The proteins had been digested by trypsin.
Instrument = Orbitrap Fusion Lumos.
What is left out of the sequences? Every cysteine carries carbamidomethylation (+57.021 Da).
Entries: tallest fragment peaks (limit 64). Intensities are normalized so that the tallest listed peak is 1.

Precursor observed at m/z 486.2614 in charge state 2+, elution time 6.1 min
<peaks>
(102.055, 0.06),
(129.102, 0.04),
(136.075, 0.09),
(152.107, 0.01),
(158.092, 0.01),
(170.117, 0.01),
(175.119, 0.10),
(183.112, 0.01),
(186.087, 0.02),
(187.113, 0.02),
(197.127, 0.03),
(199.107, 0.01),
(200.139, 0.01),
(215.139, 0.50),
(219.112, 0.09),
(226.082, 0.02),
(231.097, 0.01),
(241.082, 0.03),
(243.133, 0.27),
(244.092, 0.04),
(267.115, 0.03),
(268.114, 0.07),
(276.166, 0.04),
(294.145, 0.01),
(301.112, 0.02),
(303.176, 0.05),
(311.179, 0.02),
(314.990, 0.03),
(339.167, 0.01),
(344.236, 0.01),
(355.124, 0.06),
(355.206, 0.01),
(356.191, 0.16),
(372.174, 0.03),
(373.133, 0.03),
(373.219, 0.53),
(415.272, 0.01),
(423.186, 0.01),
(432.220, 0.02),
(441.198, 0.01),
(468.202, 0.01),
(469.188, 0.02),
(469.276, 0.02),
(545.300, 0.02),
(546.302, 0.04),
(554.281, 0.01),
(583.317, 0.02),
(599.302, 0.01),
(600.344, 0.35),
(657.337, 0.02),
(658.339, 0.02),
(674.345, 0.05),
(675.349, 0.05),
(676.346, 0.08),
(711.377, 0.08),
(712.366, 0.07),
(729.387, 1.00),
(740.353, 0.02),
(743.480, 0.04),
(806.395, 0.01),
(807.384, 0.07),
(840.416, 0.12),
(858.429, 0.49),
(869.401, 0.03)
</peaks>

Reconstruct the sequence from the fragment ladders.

The precursor at m/z 486.2614 with charge 2+ has a neutral mass of 970.508 Da.

y ions in order from the C-terminus, measured from water plus a proton (19.018):
y1 175.119: +156.101 = R
y2 276.166: +101.047 = T
y3 373.219: +97.053 = P
y5 600.344: +227.125 = a gap, perhaps A + R, or L/I + N, or Q + V
y6 729.387: +129.043 = E
y7 858.429: +129.042 = E
Beyond the last y ion, up to the whole peptide (MH+): 113.09 = L/I

Series: b; read from: N-terminus; start: a proton (1.007):
b2 243.133: +242.126 = a gap, perhaps E + L/I, or K + N
b3 372.174: +129.041 = E
b5 599.302: +227.128 = a gap, perhaps A + R, or L/I + N, or Q + V
MH+ less water exceeds the last b ion by 354.20, corresponding to residues not identified by this step

Partial sequence: LEE<227.128>PTR. Any L could be I.

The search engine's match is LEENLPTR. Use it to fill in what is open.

227.128: NL, 227.127 by calculation
Peptide mass: 970.508 Da (calculated).

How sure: 0.99
Peak identities: 102.055 imm. E, 158.092 y1-NH3, 175.119 y1, 199.107 int(PT), 215.139 a2, 226.082 int(EN-H2O), 243.133 b2, 244.092 int(EN), 276.166 y2, 355.124 int(EEN-H2O), 355.206 y3-H2O, 356.191 y3-NH3, 372.174 b3, 373.133 int(EEN), 373.219 y3, 469.188 b4-NH3, 469.276 y4-NH3, 583.317 y5-NH3, 599.302 b5, 600.344 y5, 711.377 y6-H2O, 712.366 y6-NH3, 729.387 y6, 840.416 y7-H2O, 858.429 y7